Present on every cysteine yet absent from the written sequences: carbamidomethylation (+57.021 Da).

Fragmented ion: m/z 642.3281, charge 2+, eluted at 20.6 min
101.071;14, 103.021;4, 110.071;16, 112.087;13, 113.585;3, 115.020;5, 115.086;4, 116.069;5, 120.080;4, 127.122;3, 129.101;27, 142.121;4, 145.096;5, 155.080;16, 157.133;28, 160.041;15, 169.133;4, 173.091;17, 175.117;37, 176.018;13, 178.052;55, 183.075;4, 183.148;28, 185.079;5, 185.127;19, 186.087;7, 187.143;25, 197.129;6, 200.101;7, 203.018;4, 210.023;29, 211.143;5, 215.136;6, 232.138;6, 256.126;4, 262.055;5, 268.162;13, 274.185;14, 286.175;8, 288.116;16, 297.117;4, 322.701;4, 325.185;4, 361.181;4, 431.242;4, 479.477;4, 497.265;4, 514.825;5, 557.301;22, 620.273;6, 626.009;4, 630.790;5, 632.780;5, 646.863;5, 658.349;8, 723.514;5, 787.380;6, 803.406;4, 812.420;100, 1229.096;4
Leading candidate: ALTADPGTPVQ[Deamidated]GR, 99%
PTMs: deamidation on Q11; Intensity explained: 39%; Bond coverage: 8 of 12; From protein: DUF5926 domain-containing protein (SCO3974, Q93J33); Location: 137-149; Neutral mass: 1282.642 Da; Stretches of unproven order: A1-L2, A4-D5, P6-G7, P9-V10
Assigned peaks: 112.087 -> imm(R-NH3); 157.133 -> a2; 175.117 -> y1; 185.127 -> b2; 232.138 -> y2; 256.126 -> PGT internal; 268.162 -> b3-H2O; 286.175 -> b3; 288.116 -> TAD internal; 361.181 -> y3; 557.301 -> y5; 658.349 -> y6; 812.420 -> y8

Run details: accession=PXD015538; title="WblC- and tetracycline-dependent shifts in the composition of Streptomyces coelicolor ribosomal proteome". In terms of species, the sample is from Streptomyces coelicolor A3(2). The sample was digested using trypsin. Instrument: Q Exactive (fragmentation by HCD).